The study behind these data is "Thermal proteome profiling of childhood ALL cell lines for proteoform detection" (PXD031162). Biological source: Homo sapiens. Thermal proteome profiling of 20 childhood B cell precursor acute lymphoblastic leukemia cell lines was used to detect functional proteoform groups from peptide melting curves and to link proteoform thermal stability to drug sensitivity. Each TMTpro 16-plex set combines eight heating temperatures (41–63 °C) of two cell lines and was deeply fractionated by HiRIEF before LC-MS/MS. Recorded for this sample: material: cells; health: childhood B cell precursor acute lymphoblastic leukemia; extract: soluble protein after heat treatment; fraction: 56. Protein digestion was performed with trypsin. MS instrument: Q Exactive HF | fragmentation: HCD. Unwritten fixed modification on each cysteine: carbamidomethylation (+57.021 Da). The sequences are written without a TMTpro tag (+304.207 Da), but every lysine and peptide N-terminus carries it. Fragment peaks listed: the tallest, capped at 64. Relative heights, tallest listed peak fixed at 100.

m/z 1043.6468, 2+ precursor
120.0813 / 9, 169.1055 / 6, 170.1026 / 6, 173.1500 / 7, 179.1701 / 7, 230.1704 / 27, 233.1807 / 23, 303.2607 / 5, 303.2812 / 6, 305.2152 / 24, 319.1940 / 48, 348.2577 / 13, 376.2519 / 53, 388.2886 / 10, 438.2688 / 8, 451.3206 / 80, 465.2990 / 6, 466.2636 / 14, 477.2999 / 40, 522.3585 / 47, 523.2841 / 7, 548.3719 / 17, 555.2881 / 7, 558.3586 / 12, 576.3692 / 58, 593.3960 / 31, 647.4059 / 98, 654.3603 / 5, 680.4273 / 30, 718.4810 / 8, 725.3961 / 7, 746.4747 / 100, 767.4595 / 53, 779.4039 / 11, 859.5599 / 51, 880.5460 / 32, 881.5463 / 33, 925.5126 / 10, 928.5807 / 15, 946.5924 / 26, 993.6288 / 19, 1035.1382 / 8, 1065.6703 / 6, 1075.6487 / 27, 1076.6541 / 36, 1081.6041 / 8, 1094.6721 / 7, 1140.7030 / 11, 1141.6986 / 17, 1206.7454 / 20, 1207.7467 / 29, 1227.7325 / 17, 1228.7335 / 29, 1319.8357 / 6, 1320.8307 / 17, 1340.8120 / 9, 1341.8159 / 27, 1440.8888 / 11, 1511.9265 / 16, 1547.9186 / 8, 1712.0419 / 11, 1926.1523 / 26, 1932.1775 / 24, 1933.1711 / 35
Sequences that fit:
1. ATVAVLSFILSSAAK (0.99)
PTMs: only the fixed ones | Elemental formula: C84[13C]14H166N18[15N]4O26 | Precursor mass error: +4.6 ppm | Intensity explained: 66% | Protein: COMM domain-containing protein 4 (COMMD4, Q9H0A8) | Protein's organism: Homo sapiens | Measured neutral mass: 2085.279 Da
Matched peaks:
120.0813 / 9 Imm-F, 169.1055 / 6 unknown, 170.1026 / 6 unknown, 173.1500 / 7 unknown, 179.1701 / 7 unknown, 230.1704 / 27 unknown, 233.1807 / 23 unknown, 303.2607 / 5 unknown, 303.2812 / 6 unknown, 305.2152 / 24 tag ion, 319.1940 / 48 unknown, 348.2577 / 13 a1, 376.2519 / 53 b1, 388.2886 / 10 unknown, 438.2688 / 8 unknown, 451.3206 / 80 y1, 465.2990 / 6 unknown, 466.2636 / 14 unknown, 477.2999 / 40 b2, 522.3585 / 47 y2, 523.2841 / 7 unknown, 548.3719 / 17 a3, 555.2881 / 7 unknown, 558.3586 / 12 b3-H2O, 576.3692 / 58 b3, 593.3960 / 31 y3, 647.4059 / 98 b4, 654.3603 / 5 unknown, 680.4273 / 30 y4, 718.4810 / 8 a5, 725.3961 / 7 unknown, 746.4747 / 100 b5, 767.4595 / 53 y5, 779.4039 / 11 unknown, 859.5599 / 51 b6, 880.5460 / 32 y6, 881.5463 / 33 y6 13C, 925.5126 / 10 unknown, 928.5807 / 15 b7-H2O, 946.5924 / 26 b7, 993.6288 / 19 y7, 1035.1382 / 8 p-NH3 2+, 1065.6703 / 6 unknown, 1075.6487 / 27 b8-H2O, 1076.6541 / 36 unknown, 1081.6041 / 8 unknown, 1094.6721 / 7 unknown, 1140.7030 / 11 y8, 1141.6986 / 17 unknown, 1206.7454 / 20 b9, 1207.7467 / 29 b9 13C, 1227.7325 / 17 y9, 1228.7335 / 29 unknown, 1319.8357 / 6 b10, 1320.8307 / 17 unknown, 1340.8120 / 9 y10, 1341.8159 / 27 unknown, 1440.8888 / 11 unknown, 1511.9265 / 16 unknown, 1547.9186 / 8 unknown, 1712.0419 / 11 unknown, 1926.1523 / 26 unknown, 1932.1775 / 24 unknown, 1933.1711 / 35 unknown